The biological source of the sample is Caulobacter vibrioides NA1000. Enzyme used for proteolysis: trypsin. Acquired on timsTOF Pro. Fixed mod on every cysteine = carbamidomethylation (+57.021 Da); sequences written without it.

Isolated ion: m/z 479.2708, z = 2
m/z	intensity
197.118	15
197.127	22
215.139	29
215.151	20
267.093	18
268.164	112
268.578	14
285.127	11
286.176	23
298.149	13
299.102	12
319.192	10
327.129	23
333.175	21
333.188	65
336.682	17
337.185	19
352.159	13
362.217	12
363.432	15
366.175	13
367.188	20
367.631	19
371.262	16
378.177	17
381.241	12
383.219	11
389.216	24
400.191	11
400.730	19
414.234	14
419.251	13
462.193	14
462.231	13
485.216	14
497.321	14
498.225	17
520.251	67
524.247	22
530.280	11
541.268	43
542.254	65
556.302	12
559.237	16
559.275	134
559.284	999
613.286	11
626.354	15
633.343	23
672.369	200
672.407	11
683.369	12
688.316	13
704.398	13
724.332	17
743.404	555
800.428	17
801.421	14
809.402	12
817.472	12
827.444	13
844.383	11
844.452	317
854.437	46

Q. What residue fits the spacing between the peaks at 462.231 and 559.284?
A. The residue matching the gap of 97.053 is proline (P), residue mass 97.053.

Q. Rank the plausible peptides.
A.
1. ITALPEGTR: high, 99%

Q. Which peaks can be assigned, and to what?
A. 559.28 [y5] | 743.40 [y7] | 844.45 [y8] | 672.37 [y6] | 268.16 [b3-H2O] | 542.25 [y5-NH3] | 333.19 [y3] | 541.27 [y5-H2O] | 215.14 [b2] | 286.18 [b3] | 197.13 [b2-H2O] | 462.23 [y4]

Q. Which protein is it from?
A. UvrABC system protein A (uvrA, A0A0H3CB72), residues 143 to 151.